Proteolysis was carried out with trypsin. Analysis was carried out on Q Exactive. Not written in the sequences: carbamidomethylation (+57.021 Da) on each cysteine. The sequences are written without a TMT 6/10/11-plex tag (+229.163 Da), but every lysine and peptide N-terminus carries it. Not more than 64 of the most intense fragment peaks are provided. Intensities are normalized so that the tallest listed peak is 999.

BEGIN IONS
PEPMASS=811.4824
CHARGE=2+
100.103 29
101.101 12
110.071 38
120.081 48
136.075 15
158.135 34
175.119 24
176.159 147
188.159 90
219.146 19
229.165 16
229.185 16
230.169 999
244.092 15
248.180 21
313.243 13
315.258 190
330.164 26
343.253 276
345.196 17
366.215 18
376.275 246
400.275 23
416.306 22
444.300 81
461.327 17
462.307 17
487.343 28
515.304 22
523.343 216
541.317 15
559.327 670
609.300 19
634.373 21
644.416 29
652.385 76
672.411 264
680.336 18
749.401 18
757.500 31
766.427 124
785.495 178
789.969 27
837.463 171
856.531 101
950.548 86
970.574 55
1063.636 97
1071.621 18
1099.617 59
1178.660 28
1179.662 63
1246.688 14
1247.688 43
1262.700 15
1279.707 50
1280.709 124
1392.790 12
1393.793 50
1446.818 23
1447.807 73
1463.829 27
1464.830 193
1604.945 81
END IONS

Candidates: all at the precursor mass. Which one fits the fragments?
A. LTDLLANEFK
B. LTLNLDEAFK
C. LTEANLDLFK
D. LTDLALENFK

A: LTDLLANEFK.

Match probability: 0.99
What each peak is:
- F immonium, 120.081
- cleaved tag, 230.169
- internal NE, 244.092
- a1, 315.258
- internal TDL, 330.164
- b1, 343.253
- y1, 376.275
- a2, 416.306
- b2, 444.300
- y2, 523.343
- b3-H2O, 541.317
- b3, 559.327
- y3-H2O, 634.373
- a4, 644.416
- y3, 652.385
- b4, 672.411
- y4-NH3, 749.401
- a5, 757.500
- y4, 766.427
- b5, 785.495
- y5, 837.463
- b6, 856.531
- y6, 950.548
- b7, 970.574
- y7, 1063.636
- a8, 1071.621
- b8, 1099.617
- y8, 1178.660
- b9, 1246.688
- y9, 1279.707